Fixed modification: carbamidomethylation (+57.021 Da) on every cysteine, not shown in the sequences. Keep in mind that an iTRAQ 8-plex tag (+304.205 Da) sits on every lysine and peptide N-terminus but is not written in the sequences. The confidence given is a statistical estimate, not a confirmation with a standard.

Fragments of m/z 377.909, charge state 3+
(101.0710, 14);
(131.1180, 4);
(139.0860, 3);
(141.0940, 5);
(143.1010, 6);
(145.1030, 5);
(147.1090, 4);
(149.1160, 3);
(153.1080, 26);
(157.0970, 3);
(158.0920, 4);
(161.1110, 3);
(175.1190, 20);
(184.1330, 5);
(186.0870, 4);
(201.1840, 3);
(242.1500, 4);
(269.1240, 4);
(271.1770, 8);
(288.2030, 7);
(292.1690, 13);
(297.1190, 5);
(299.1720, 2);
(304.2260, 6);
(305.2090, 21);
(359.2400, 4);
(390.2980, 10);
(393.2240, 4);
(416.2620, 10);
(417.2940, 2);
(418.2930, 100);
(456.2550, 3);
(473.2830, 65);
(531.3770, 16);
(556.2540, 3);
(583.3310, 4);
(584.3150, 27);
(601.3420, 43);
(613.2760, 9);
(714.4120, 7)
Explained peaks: 101.0710 -> imm. Q, 158.0920 -> y1-17, 175.1190 -> y1, 186.0870 -> internal QG, 242.1500 -> internal IQ, 271.1770 -> y2-17, 288.2030 -> y2, 299.1720 -> internal IQG, 359.2400 -> y3, 390.2980 -> a1, 416.2620 -> y4, 418.2930 -> b1, 456.2550 -> y5-17, 473.2830 -> y5, 531.3770 -> b2, 584.3150 -> y6-17, 601.3420 -> y6
Top hit: IIQGGALR (prob. 0.99)
Modified residues: only the fixed ones | Molecular formula: C43[13C]7H90N15[15N]O13 | Calculated mass: 1130.7078 Da | Intensity explained: 70% | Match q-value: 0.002 | Protein: Uncharacterized protein (PTTT1_LOCUS37578, A0A8J9SBM9) | Organism: Phaeodactylum tricornutum | Neutral mass: 1130.705 Da | Residues the ladder does not order: none

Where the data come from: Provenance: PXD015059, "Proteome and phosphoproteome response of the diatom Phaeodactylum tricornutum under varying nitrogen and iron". Species: Phaeodactylum tricornutum. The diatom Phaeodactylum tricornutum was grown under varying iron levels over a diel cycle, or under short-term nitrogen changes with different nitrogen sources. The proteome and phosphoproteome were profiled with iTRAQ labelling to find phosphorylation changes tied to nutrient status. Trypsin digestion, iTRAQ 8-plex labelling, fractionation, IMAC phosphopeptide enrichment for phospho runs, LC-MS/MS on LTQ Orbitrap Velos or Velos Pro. Sample conditions: material: cells. Digestion protease: trypsin. The peptides were measured on LTQ Orbitrap Velos.